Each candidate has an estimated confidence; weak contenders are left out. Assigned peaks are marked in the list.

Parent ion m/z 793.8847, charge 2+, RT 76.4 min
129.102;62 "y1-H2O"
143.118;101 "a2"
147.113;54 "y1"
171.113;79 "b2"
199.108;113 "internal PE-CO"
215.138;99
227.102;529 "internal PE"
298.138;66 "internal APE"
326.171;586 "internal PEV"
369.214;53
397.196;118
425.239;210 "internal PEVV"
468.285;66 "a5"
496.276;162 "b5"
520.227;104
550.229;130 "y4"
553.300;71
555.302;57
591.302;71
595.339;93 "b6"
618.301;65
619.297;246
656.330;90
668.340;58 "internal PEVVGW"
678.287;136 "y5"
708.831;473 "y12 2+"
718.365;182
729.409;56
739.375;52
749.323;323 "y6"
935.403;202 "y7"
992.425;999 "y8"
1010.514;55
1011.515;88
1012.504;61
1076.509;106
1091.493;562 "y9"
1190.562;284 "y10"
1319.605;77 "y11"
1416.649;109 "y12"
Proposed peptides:
  VAPEVVGWAQC(+57.02)QDK, probability 99%
Molecular formula: C69H107N19O22S; Calculated mass: 1585.7559 Da; Error: -0.6 ppm; Bonds covered: 10 of 13; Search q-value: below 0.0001; Residues the ladder does not order: V1-A2, C11-D13

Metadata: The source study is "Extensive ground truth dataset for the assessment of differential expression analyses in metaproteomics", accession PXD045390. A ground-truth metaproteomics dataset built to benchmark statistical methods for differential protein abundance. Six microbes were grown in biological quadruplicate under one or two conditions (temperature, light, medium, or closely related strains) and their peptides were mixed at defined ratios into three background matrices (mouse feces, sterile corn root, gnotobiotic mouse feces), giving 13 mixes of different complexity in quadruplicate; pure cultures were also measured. Proteolysis was carried out with trypsin. Acquisition: HCD on Orbitrap Exploris 480.